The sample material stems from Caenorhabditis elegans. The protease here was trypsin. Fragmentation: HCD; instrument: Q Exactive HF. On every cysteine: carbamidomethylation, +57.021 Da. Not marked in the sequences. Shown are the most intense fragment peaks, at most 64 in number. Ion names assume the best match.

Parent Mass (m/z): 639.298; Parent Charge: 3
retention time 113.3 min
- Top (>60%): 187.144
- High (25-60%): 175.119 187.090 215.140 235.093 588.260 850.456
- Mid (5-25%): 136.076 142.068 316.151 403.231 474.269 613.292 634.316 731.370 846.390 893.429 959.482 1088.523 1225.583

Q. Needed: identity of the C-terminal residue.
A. R, arginine.

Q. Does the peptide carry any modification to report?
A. No, none.

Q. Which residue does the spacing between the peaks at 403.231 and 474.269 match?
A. The spacing of 71.038 matches alanine (A), whose residue mass is 71.037.

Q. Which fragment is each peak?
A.
mz,ion
235.093,a2
175.119,y1
959.482,y8
1088.523,y9
474.269,y4
846.390,y7
1225.583,y10
403.231,y3
731.370,y6
316.151,int. SLD
613.292,y10^2+

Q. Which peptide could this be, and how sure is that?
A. {"MMSLDIHELDQEAIDR": 0.99}

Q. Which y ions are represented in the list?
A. y1, y3, y4, y6, y7, y8, y9 and y10.

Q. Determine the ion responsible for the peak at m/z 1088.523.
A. The peak at m/z 1088.523 belongs to y9, i.e. the last 9 residues (ELDQEAIDR), charge 1+.

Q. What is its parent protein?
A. Small ribosomal subunit protein uS9m (mrps-9, P34388), residues 66 to 81.

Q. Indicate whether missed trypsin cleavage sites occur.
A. No missed cleavages.